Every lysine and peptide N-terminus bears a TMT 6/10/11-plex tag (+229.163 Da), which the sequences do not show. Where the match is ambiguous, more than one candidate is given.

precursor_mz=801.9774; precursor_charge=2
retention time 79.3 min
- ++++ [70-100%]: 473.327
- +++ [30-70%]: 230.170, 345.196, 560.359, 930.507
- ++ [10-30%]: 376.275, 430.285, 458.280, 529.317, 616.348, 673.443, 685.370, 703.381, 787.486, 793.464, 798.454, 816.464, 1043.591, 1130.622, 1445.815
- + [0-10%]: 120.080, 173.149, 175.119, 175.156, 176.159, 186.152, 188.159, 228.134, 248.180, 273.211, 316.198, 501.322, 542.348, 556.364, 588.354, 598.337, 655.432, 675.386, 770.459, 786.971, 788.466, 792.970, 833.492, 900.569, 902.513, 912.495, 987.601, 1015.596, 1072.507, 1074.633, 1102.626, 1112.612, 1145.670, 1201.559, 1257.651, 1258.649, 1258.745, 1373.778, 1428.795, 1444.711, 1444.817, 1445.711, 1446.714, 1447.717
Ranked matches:
* DLASSLNLSPK 0.99
Modified residues: only the fixed ones; Molecular formula: C65[13C]8H125N15[15N]2O22; Monoisotopic mass: 1601.9394 Da; Precursor mass error: +0.5 ppm; Share of listed intensity explained: 88%; Order not shown by the fragments: none
Ions assigned: 376.28 [y1], 473.33 [y2], 560.36 [y3], 673.44 [y4], 787.49 [y5], 900.57 [y6], 987.60 [y7], 1074.63 [y8], 1145.67 [y9], 1258.75 [y10], 345.20 [b1], 458.28 [b2], 529.32 [b3], 616.35 [b4], 703.38 [b5], 816.46 [b6], 930.51 [b7], 1043.59 [b8], 1130.62 [b9], 542.35 [y3-H2O], 655.43 [y4-H2O], 770.46 [y5-NH3], 598.34 [b4-H2O], 685.37 [b5-H2O], 798.45 [b6-H2O], 912.50 [b7-H2O], 1112.61 [b9-H2O], 430.29 [a2], 501.32 [a3], 588.35 [a4], 675.39 [a5], 788.47 [a6], 902.51 [a7], 1015.60 [a8], 1102.63 [a9], 792.97 [p-H2O 2+], 793.46 [p-NH3 2+], 228.13 [int. LN], 230.17 [intact tag]

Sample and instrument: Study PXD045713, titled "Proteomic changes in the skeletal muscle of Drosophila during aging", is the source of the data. Sample source (organism): Drosophila melanogaster. Conditions of this sample: run type: fraction series; strain: w1118; material: thorax (skeletal muscle), male; mixed conditions: age 1 week and 8 weeks; fraction: 2. The protein sample was treated with trypsin for digestion. These are HCD spectra acquired on Orbitrap Fusion.